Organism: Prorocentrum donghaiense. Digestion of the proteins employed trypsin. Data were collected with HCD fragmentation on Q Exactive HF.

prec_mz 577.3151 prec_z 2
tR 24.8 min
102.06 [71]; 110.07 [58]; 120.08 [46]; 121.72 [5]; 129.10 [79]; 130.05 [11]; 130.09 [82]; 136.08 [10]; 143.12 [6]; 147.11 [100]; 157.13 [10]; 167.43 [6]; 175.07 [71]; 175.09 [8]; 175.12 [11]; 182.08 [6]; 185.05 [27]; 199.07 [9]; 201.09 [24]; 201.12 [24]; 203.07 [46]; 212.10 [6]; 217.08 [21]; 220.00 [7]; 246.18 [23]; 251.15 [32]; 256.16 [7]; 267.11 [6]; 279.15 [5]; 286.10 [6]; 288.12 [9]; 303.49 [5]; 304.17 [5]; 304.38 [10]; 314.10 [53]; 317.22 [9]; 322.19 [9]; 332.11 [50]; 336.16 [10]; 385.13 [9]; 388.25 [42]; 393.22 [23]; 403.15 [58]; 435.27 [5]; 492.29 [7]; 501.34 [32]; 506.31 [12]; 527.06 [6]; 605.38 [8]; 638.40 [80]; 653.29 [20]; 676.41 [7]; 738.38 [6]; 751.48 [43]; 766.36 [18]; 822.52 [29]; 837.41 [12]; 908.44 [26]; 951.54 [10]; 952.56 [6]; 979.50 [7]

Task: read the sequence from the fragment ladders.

At charge 2+, a precursor m/z of 577.3151 gives a neutral mass of 1152.616 Da.

Starting from water plus a proton (19.018), the y series reads from the C-terminus:
y1 147.11: +128.09 = K
y2 246.18: +99.07 = V
y3 317.22: +71.04 = A
y4 388.25: +71.03 = A
y5 501.34: +113.09 = L/I
y6 638.40: +137.06 = H
y7 751.48: +113.08 = L/I
y8 822.52: +71.04 = A
From the last y ion up to MH+: 331.10 = a stretch that the mass alone does not identify

The b ladder begins at 1.007 (a proton) and is read from the N-terminus:
b2 203.07: +202.06 = a gap that may be A + M, or C + V, or D + S (this step gives no order)
b3 332.11: +129.04 = E
b4 403.15: +71.04 = A
b6 653.29: +250.14 = a gap that may be H + L/I (this step gives no order)
b8 837.41: +184.12 = a gap that may be A + L/I (this step gives no order)
b9 908.44: +71.03 = A
Delta mass, final b ion to full peptide (MH+ minus water): 227.17 = a gap that may be K + V (this step gives no order)

Putting the steps together: <202.06>EALHLAAVK. This is not a full sequence. I and L are not distinguished.

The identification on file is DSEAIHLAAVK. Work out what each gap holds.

DS weighs 202.059, for the gap of 202.06.
The peptide's calculated mass is 1152.614 Da.

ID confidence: very strong
Marked peaks:
147.11  y(1)
130.09  y(1)-NH3
638.40  y(6)
129.10  y(1)-H2O
102.06  Imm-E
175.07  a(2)
403.15  b(4)
110.07  Imm-H
314.10  b(3)-H2O
332.11  b(3)
203.07  b(2)
751.48  y(7)
388.25  y(4)
501.34  y(5)
251.15  internal IH
822.52  y(8)
185.05  b(2)-H2O
908.44  b(9)
201.09  internal EA
393.22  internal HLAA
246.18  y(2)
217.08  internal SE
653.29  b(6)
837.41  b(8)
317.22  y(3)
322.19  internal AIH
385.13  b(4)-H2O
199.07  internal SE-H2O
288.12  internal SEA
256.16  internal LAA
435.27  internal AIHL